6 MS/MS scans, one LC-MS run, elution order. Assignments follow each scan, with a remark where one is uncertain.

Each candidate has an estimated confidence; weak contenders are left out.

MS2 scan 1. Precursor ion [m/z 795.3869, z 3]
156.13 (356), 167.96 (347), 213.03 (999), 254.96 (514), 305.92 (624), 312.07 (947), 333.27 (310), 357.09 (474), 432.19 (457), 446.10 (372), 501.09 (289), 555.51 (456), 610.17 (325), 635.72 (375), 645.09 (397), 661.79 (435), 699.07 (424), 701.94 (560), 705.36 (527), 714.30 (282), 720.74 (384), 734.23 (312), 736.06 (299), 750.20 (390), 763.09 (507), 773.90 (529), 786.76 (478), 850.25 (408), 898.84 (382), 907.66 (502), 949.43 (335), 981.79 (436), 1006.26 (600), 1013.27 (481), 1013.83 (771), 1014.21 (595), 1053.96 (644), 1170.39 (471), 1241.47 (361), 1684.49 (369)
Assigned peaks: y3++ +TSK (167.96), y6 +TSS (610.17), y11 (1013.27), y13 +ID (1241.47), y18++ (907.66), y20++ +PD (1013.83), b2 +VI (213.03), b4 +GS (357.09), b14++ (714.30), b20++ (981.79), y21+++ or b14-H2O++ (705.36)
First choice: VIGSPDPYGKQIDGM(ox)GAATSSTSK as its M+1 isotope, probability 90%
Mods: oxidation on M15 | Calculated mass: 2382.1373 Da | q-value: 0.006

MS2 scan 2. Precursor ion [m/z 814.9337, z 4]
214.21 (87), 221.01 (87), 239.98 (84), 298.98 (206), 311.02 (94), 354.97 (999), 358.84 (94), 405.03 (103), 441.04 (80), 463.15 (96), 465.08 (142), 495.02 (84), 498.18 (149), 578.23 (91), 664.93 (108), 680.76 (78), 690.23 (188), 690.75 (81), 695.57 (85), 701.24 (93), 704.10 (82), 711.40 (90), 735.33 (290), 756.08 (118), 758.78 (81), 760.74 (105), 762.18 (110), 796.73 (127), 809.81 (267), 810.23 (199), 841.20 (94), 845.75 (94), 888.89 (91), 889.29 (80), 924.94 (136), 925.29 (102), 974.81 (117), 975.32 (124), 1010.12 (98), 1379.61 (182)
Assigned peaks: y14 (1379.61), y18++ (845.75), y19++ +S (888.89), y20++ +A (924.94), y21++ +T (975.32), b7 (711.40)
First choice: AVPFKPAGASAPAAATASAPAAPASAPKAEGPQQAK as its M+1 isotope, probability 90%
Mods: none | Calculated mass: 3254.7048 Da | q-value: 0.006

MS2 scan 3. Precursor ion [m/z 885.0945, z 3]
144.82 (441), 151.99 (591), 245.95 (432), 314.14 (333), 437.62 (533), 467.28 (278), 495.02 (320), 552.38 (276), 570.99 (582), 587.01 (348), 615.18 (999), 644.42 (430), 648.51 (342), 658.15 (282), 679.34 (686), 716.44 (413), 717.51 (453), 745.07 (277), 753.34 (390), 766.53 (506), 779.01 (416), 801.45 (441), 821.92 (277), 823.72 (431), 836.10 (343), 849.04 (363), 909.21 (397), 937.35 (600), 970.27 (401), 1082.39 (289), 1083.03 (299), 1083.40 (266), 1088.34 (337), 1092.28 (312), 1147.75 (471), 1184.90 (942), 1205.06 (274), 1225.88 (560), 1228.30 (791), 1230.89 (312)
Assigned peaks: y2 +VK (245.95), y12 (1228.30), y13++ +S (658.15), y21++ (1082.39), y24++ +EGT (1225.88), b6 (587.01), b23++ (1147.75), b25+++ +LV (836.10)
First choice: TTEGTPEKGAM(ox)AFSPDGSHAYAALVK as its M+1 isotope, probability 25%

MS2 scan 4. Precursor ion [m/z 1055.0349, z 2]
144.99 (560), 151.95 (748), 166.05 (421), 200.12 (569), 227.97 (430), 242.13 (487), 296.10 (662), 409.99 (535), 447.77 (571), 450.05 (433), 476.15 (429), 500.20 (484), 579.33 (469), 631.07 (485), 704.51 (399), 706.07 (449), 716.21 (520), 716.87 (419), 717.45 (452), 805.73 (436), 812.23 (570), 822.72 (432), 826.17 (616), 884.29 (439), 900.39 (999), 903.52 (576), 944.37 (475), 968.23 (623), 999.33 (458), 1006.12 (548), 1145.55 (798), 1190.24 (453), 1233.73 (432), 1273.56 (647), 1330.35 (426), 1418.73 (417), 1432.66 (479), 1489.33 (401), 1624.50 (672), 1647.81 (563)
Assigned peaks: y9 (900.39), b2 +VQ (227.97), a2 (200.12), y7 or y14++ (716.21)
First choice: VQSM(ox)TNTDTVDAIGTAIQVK as its M+1 isotope, probability 30%

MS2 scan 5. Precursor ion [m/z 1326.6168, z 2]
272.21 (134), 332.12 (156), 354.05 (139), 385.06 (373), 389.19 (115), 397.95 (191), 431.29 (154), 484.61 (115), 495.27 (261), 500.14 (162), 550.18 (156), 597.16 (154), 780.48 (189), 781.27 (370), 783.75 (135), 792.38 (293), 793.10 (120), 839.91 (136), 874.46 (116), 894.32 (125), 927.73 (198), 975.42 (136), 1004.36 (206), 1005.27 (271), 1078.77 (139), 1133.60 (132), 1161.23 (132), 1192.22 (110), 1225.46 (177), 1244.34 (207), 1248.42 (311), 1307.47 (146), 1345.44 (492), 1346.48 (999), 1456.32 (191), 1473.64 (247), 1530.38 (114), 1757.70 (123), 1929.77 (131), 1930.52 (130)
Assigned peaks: y2 +PR (272.21), y3 +I (385.06), y4 +D (500.14), y6 +YE (792.38), y8 +PD (1004.36), y9 +E (1133.60), y10 +D (1248.42), y11 +P (1345.44), y12 +Q (1473.64), y15 +NLG (1757.70), y17 +TA (1929.77), b9 (894.32)
First choice: GAVPYAYTANLGQPDEPDYEDIPR as its M+1 isotope, probability 99%
Mods: none | Calculated mass: 2650.2187 Da | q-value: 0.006

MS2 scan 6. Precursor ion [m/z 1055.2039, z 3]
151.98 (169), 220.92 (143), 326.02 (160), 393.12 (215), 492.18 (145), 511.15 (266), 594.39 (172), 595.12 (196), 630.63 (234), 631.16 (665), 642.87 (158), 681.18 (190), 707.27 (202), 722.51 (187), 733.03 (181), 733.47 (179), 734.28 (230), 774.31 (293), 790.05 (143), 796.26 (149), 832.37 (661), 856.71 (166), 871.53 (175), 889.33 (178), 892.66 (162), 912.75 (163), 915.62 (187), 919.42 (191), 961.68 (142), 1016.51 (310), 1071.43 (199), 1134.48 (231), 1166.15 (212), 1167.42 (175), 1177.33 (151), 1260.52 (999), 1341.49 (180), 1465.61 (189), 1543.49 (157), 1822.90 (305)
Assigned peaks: y7 (774.31), y10 +GQG (1016.51), y12 +PF (1260.52), y12++ (631.16), y23++ (1166.15), b9 (832.37), b15++ (722.51), y14++ or b8 (733.03)
First choice: AAVAEGYAVPGDQITIAAGM(ox)PFGQGGTTNLLR as its M+1 isotope, probability 60%

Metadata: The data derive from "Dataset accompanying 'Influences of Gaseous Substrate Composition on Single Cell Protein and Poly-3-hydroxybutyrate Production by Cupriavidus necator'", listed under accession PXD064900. Organism: Cupriavidus necator H16. Cupriavidus necator was grown in bioreactors on different H2:CO2 gas ratios (1:1, 3:1, 8:1) to study single cell protein and PHB production. Cell pellets were sampled on days 0, 1 and 7 for label-free proteomics to compare protein expression across gas ratios and time. Sample details: strain: H16 (ATCC 17699); material: cell pellet; medium: defined minimal medium DSM 55 modified. The protease used was trypsin. MS/MS acquired on Orbitrap Fusion Lumos. Fragment tolerance: 0.5 m/z.